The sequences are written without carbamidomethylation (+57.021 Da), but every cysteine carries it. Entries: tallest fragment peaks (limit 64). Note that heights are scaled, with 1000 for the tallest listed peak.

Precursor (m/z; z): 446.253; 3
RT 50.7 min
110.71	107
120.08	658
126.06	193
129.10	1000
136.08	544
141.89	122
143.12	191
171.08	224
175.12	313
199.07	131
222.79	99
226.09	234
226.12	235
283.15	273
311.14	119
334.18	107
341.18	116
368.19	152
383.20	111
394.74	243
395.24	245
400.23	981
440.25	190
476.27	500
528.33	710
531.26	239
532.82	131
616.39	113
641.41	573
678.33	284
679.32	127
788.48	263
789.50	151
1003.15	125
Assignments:
120.08 immonium F
136.08 immonium Y
175.12 y1
199.07 b2-NH3
283.15 internal YF-CO
311.14 internal YF
368.19 b4-H2O
383.20 y3-NH3
394.74 y6^2+
395.24 y6^2+ iso1
400.23 y3
440.25 precursor-H2O^3+
476.27 y7^2+
528.33 y4
531.26 b5-H2O
532.82 y8^2+
641.41 y5
678.33 b6-H2O
788.48 y6
Best match: QSGLYFIKPQR 99%
Mods: none
Molecular formula: C62H97N17O16
Protein's organism: Pogona vitticeps
Measured neutral mass: 1335.737 Da

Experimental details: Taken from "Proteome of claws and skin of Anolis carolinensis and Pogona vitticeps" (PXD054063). Species in the dataset: Anolis carolinensis and Pogona vitticeps. The sample: material: back skin. Proteins were cut into peptides with trypsin. Instrument and fragmentation method: Orbitrap Exploris 480, HCD.